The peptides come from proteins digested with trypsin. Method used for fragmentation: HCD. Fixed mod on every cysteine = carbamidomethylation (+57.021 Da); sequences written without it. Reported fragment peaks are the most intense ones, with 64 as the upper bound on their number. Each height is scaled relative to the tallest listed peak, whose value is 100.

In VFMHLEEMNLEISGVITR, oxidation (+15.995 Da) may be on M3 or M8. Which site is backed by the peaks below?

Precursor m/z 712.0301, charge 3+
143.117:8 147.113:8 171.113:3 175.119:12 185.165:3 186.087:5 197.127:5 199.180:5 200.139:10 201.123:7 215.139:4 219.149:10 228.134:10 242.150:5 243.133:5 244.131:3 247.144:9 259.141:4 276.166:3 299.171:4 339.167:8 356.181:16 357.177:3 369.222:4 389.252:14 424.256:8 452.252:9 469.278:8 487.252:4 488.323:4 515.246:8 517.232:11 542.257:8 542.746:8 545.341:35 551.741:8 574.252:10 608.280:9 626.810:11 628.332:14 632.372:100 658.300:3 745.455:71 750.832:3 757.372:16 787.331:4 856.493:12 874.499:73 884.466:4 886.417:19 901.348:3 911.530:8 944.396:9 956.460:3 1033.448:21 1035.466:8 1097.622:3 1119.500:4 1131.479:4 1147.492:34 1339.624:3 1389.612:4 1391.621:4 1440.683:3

The modified site is M8, giving VFMHLEEM(ox)NLEISGVITR. On the basis of b5 at 628.332, b6 at 757.372 and b7 at 886.417, the site that fits is M8, not M3.

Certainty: 0.99
Annotation:
- 175.119: y1
- 197.127: internal-IT-H2O
- 200.139: internal-NL-CO
- 201.123: internal-IS
- 215.139: internal-IT
- 219.149: a2
- 228.134: internal-NL
- 243.133: internal-LE
- 244.131: internal-SGV
- 247.144: b2
- 259.141: y2-NH3
- 276.166: y2
- 339.167: internal-NLE-H2O
- 357.177: internal-NLE
- 389.252: y3
- 487.252: a4
- 488.323: y4
- 515.246: b4
- 517.232: b8++
- 545.341: y5
- 574.252: b9++
- 628.332: b5
- 632.372: y6
- 745.455: y7
- 757.372: b6
- 856.493: y8-H2O
- 874.499: y8
- 886.417: b7
- 1033.448: b8
- 1119.500: a9
- 1147.492: b9
- 1389.612: b11